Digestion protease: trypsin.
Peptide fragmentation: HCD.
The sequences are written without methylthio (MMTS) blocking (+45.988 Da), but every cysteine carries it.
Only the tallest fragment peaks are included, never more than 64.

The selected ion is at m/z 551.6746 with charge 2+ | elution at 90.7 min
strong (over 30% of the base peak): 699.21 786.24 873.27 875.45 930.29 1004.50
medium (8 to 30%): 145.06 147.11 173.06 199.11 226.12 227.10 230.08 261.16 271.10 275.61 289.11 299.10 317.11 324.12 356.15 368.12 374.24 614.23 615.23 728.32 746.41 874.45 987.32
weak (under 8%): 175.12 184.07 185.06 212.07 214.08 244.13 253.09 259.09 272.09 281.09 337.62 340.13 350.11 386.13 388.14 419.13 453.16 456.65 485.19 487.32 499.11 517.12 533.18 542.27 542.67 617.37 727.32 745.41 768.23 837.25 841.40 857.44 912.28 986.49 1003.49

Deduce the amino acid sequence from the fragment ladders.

The 2+ precursor ion, m/z 551.6746, has neutral mass 1101.335 Da.

y-ion ladder, read starting at the C-terminus, from H2O plus a proton (19.018):
y1 175.12: +156.10 = R
y2 324.12: +149.00 = C(+45.99)
y3 453.16: +129.04 = E
y5 699.21: +246.05 = possibly C(+45.99) + P, or D + M (order not shown)
y6 786.24: +87.03 = S
y7 873.27: +87.03 = S
y8 930.29: +57.02 = G
y9 987.32: +57.03 = G
Gap between the last y ion and the whole peptide (MH+): 115.02 = a mass that would fit D

b series, read from the N-terminus, starting from a proton (1.007):
b2 173.06: +172.05 = possibly D + G (order not shown)
b3 230.08: +57.02 = G
b4 317.11: +87.03 = S

What the steps support is <gap 115.02>GGSS<gap 246.05>ECR; they leave the rest open.

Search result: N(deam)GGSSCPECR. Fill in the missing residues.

115.02 Da is N(deam), whose residues add up to 115.027.
246.05 Da is C(mmts)P, whose residues add up to 246.050.
The whole peptide comes to 1101.335 Da, against 1101.335 measured.

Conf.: 99%
Fragment ions: 145.06: a2; 173.06: b2; 175.12: y1; 199.11: internal PE-CO; 212.07: b3-H2O; 227.10: internal PE; 230.08: b3; 289.11: a4; 299.10: b4-H2O; 317.11: b4; 324.12: y2; 350.11: y5²⁺; 386.13: b5-H2O; 453.16: y3; 456.65: y8-H2O²⁺; 533.18: y4-NH3; 542.67: precursor-H2O²⁺; 699.21: y5; 768.23: y6-H2O; 786.24: y6; 873.27: y7; 912.28: y8-H2O; 930.29: y8; 987.32: y9